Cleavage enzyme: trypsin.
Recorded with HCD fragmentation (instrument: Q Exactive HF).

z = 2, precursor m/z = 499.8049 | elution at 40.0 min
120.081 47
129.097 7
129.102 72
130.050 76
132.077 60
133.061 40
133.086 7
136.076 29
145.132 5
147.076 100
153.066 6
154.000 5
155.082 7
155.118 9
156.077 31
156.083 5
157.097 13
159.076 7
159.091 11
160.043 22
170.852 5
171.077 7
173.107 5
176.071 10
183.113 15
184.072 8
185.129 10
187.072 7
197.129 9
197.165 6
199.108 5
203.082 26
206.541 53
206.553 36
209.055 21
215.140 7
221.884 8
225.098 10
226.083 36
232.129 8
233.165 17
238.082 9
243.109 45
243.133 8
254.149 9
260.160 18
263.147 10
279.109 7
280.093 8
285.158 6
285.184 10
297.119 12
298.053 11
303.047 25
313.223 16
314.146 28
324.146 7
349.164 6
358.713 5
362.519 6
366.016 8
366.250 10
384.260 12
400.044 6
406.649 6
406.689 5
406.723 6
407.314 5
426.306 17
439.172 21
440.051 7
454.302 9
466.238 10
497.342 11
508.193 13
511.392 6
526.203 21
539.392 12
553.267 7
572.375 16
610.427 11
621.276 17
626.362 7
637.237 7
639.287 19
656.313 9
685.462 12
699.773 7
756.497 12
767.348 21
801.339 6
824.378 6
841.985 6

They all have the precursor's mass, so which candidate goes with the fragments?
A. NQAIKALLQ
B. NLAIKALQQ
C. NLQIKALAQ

Answer: A (NQAIKALLQ). b and y ions that find a matching peak: 8 for A, 1 for B and 1 for C.

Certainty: very high, 99%
Ion assignments:
130.050 y1-NH3
147.076 y1
225.098 b2-H2O
226.083 b2-NH3
243.109 b2
243.133 y2-NH3
260.160 y2
297.119 b3-NH3
313.223 AIK internal
314.146 b3
384.260 AIKA internal
426.306 IKAL internal
572.375 y5
626.362 b6
685.462 y6
756.497 y7